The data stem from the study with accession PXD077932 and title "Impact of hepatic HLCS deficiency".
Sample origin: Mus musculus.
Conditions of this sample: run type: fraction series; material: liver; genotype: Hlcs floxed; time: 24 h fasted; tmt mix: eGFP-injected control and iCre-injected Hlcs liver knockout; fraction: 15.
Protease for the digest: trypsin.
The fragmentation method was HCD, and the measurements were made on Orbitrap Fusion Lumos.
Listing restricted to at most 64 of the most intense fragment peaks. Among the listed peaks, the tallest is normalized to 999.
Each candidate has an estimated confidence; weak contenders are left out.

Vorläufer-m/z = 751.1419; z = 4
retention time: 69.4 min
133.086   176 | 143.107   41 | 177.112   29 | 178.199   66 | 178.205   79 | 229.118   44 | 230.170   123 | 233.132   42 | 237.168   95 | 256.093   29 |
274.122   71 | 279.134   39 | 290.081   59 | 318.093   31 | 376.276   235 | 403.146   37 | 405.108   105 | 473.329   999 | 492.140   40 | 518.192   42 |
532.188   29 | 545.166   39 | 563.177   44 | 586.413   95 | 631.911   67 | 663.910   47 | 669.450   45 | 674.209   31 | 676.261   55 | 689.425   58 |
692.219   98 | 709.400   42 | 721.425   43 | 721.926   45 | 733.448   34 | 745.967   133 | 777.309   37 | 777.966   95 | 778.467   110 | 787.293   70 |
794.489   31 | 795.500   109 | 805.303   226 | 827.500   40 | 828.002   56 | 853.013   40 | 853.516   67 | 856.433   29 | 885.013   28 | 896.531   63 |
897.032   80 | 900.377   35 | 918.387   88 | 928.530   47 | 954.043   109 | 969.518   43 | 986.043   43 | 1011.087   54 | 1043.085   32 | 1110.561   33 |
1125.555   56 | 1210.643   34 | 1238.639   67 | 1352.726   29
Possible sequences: {"IC(+57.02)EDSAEILDSDVLDRPLNIM(+15.99)IPK(+229.16)": "99%"}
Theoretical neutral mass: 3000.5351 Da
Error: +1.1 ppm
Share of listed intensity explained: 76%
Bond coverage: 16 of 23
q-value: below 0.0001
From protein: Transportin-1 (Tnpo1, Q8BFY9)
Species: Mus musculus
Order not shown by the fragments: I1-C2, E3-D4, S5-A6, R16-I20
Fragment assignments: LD internal at 229.12 | whole tag at 230.17 | y2++ at 237.17 | b2 at 274.12 | C(+57.02)E internal at 290.08 | DSD internal at 318.09 | y1 at 376.28 | EDSA internal at 403.15 | C(+57.02)ED internal at 405.11 | y2 at 473.33 | C(+57.02)EDS internal at 492.14 | b4 at 518.19 | y3 at 586.41 | y9-CH4SO++ at 631.91 | y9++ at 663.91 | y4-CH4SO at 669.45 | b6 at 676.26 | y10-CH4SO++ at 689.43 | y10++ at 721.43 | y10++ M+1 at 721.93 | y4 at 733.45 | y11-CH4SO++ at 745.97 | a7 at 777.31 | y11++ at 777.97 | y11++ M+1 at 778.47 | b7-H2O at 787.29 | y12-CH4SO++ at 795.50 | b7 at 805.30 | y12++ at 827.50 | y12++ M+1 at 828.00 | y13-CH4SO++ at 853.01 | y13-CH4SO++ M+1 at 853.52 | y13++ at 885.01 | y14-CH4SO++ at 896.53 | y14-CH4SO++ M+1 at 897.03 | b8-H2O at 900.38 | b8 at 918.39 | y14++ at 928.53 | y15-CH4SO++ at 954.04 | y15++ at 986.04